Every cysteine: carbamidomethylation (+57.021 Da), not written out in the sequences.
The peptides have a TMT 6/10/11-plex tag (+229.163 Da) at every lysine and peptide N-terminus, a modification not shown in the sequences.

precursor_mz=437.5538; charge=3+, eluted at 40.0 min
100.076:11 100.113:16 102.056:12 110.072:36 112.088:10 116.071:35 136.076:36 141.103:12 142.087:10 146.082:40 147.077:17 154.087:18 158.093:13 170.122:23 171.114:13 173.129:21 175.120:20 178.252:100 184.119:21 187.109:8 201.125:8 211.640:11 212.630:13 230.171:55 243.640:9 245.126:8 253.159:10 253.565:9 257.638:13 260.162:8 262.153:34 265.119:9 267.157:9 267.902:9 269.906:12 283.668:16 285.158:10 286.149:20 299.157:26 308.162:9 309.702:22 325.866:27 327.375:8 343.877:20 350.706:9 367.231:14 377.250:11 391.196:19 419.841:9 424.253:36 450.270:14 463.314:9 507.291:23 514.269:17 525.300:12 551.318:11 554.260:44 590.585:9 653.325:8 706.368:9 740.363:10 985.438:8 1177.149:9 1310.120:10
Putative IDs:
- HGM(+15.99)SVYESR, probability 99%
PTMs: oxidation on M3
Precursor neutral mass: 1309.640 Da
Specificity: one end was not made by the enzyme
Order not shown by the fragments: none
Peak labels:
230.171: intact tag
554.260: y_4
136.076: imm(Y)
110.072: imm(H)
424.253: b_2
262.153: y_2
507.291: b_3-CH4SO
184.119: b_1++
175.120: y_1
286.149: b_3++
391.196: y_3
367.231: b_1
158.093: y_1-NH3
212.630: b_2++
102.056: imm(E)
740.363: y_6
112.088: imm(R-NH3)
653.325: y_5
245.126: y_2-NH3

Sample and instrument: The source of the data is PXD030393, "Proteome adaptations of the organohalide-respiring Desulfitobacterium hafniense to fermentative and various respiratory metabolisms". Sample organism: Desulfitobacterium hafniense DCB-2. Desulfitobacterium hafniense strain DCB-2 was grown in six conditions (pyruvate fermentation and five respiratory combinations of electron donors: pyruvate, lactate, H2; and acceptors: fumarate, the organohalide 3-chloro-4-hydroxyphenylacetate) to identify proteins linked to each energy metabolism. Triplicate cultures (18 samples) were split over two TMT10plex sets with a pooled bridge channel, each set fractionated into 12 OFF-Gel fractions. Sample conditions: strain: DCB-2; material: cells; extract: OFF-Gel peptide fraction; fraction: 09. Protease for the digest: trypsin. The instrument was Orbitrap Fusion Lumos, and the fragmentation method was HCD.